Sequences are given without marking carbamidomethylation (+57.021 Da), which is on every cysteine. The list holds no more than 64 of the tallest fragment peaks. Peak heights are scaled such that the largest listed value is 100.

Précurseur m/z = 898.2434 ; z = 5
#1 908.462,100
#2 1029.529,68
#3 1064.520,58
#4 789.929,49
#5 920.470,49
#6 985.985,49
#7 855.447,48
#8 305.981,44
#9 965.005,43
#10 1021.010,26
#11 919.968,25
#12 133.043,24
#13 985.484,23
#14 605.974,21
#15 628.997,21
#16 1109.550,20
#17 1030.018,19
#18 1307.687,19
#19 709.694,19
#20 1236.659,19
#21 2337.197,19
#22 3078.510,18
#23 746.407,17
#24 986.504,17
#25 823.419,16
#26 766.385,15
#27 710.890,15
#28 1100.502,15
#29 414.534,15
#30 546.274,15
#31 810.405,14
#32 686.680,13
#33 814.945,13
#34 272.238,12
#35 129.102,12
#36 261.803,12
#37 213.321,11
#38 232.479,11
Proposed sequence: CPSIILHDRLYYLNGIECAASAMEMSAIAAHNAALLAYHR
Probability: 0.90
Modifications: only the fixed ones; Backbone bonds with an ion: 16 of 39; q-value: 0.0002; Species: Homo sapiens; Stretches of unproven order: C1-Y12, L13-G15, A30-L36, A37-R40
Peaks accounted for: 133.04 [a_1] | 546.27 [y_4] | 605.97 [b_15^3] | 686.68 [b_17^3] | 710.89 [y_13^2] | 746.41 [y_14^2] | 766.39 [b_12^2] | 789.93 [y_15^2] | 855.45 [y_16^2] | 908.46 [b_15^2] | 919.97 [y_17^2] | 920.47 [y_17^2 13C] | 965.01 [b_16^2] | 985.48 [y_18^2] | 985.99 [y_18^2 13C] | 1021.01 [y_19^2] | 1029.53 [b_17^2] | 1064.52 [y_20^2] | 1109.55 [b_18^2] | 1236.66 [y_11] | 1307.69 [y_12]

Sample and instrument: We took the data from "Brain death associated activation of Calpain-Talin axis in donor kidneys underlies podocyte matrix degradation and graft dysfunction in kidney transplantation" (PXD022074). Taxonomy: Homo sapiens. Sample conditions: run type: fraction series; material: kidney cortex biopsy, pooled; fraction: gel slice 13. Cleavage enzyme: trypsin. Note that the instrument was Q Exactive HF.